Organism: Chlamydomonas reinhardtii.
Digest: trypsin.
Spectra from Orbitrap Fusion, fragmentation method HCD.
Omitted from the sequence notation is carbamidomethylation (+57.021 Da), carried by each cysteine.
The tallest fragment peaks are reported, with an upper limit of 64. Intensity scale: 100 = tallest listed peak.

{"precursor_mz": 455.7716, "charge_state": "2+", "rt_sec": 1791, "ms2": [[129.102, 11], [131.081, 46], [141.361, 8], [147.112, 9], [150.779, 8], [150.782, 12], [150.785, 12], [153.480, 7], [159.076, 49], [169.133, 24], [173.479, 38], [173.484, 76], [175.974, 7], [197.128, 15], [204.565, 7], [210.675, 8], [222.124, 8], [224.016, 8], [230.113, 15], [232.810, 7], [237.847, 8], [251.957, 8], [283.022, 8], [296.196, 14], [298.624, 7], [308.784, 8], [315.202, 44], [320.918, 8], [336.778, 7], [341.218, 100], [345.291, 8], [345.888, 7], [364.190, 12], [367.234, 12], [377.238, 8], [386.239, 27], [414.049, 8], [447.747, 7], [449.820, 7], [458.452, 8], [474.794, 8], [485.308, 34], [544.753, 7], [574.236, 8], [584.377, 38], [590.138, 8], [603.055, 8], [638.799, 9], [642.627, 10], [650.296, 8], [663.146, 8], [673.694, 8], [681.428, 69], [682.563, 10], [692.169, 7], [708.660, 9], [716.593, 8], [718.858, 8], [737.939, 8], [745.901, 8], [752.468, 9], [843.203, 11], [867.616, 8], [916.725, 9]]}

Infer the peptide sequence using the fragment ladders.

Taking the precursor at m/z 455.7716 with its charge of 2+, we get a neutral mass of 909.529 Da.

y ladder as read from the C-terminus, with water plus a proton (19.018) as the base:
y1 147.112: +128.094 = K
y3 315.202: +168.090 = a gap that could be A + P
y4 386.239: +71.037 = A
y5 485.308: +99.069 = V
y6 584.377: +99.069 = V
y7 681.428: +97.051 = P
y8 752.468: +71.040 = A
From: last y ion; to: whole peptide (MH+); difference: 158.07 = a gap that could be A + S, or G + T

Reading from the N-terminal end, the b series starts at a proton (1.007):
b2 159.076: +158.069 = a gap that could be A + S, or G + T
b3 230.113: +71.037 = A

Result: <158.069>APVVA<168.090>K, incomplete where a mass is shown.

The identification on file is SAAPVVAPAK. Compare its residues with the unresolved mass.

- SA: calculated 158.069, observed 158.069
- PA: calculated 168.090, observed 168.090
The peptide's calculated mass is 909.528 Da.

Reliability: near certain
Annotation: y1-H2O = 129.10; a2 = 131.08; y1 = 147.11; b2 = 159.08; int PV-CO = 169.13; int PV = 197.13; b3 = 230.11; int PVV = 296.20; y3 = 315.20; y7++ = 341.22; int APVV = 367.23; y4 = 386.24; y5 = 485.31; y6 = 584.38; y7 = 681.43; y8 = 752.47